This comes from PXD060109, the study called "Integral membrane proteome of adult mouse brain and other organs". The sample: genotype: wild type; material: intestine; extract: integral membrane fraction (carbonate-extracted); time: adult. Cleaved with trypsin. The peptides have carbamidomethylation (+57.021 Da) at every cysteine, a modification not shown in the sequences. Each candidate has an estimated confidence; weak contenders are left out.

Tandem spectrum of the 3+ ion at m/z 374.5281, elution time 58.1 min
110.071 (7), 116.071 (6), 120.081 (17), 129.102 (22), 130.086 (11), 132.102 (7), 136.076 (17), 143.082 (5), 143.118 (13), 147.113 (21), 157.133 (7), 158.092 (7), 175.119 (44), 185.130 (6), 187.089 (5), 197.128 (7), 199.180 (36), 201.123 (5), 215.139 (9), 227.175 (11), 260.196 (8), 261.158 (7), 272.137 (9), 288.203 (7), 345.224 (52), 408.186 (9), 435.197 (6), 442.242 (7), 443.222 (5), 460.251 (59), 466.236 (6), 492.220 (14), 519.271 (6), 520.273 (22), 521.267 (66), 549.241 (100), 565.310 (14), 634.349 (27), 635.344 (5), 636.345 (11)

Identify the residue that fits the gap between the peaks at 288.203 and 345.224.
Between the peaks lies a gap of 57.021, matching glycine (G), for which the residue mass is 57.021.

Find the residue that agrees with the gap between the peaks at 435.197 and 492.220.
Delta = 57.023; match: glycine (G) (residue mass 57.021).

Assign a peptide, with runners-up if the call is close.
RDYGGIDGLR
Estimated probability: 99%

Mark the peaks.
- imm. Y, 136.076
- y1-17, 158.092
- y1, 175.119
- b2, 272.137
- y2, 288.203
- y3, 345.224
- b3, 435.197
- y4-18, 442.242
- y4-17, 443.222
- y4, 460.251
- b4, 492.220
- b5, 549.241

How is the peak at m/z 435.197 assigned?
Peak at m/z 435.197, assigned b3: the first 3 residues (RDY), charge 1+.

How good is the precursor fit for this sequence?
Referenced to the computed m/z of 374.5281, the error is 0.0 ppm.

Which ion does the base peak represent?
m/z: 549.241 | Ion: b5 | Description: the first 5 residues (RDYGG), charge 1+

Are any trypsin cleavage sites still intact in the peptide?
1 skipped, after R1.